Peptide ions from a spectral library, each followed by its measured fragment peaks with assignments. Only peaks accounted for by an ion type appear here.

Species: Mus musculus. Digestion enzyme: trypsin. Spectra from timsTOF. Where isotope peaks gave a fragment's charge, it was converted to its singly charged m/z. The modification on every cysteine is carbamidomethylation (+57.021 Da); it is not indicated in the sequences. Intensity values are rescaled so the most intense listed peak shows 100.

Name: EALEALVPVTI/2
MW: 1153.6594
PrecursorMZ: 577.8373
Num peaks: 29
84.045 7 E-H2O immonium
86.097 100 L/I immonium
102.056 7 a1
132.102 16 y1
157.134 3 int AL-CO
169.134 12 int VP-CO
173.093 4 a2
173.129 6 int VT-CO
183.114 2 int VT-H2O
185.129 5 int AL
197.129 18 int VP
201.088 7 b2
201.124 15 int VT
215.140 15 y2-H2O
233.150 26 y2
243.135 5 int LE
280.166 3 int PVT-H2O
284.197 2 int ALV
296.162 5 b3-H2O
298.177 11 int PVT
314.173 9 b3
385.208 3 int ALEA
411.262 4 y4-H2O
425.204 3 b4-H2O
429.273 10 y4
496.244 5 b5-H2O
514.252 5 b5
627.337 7 b6
726.405 3 b7
Conf.: near certain, 99%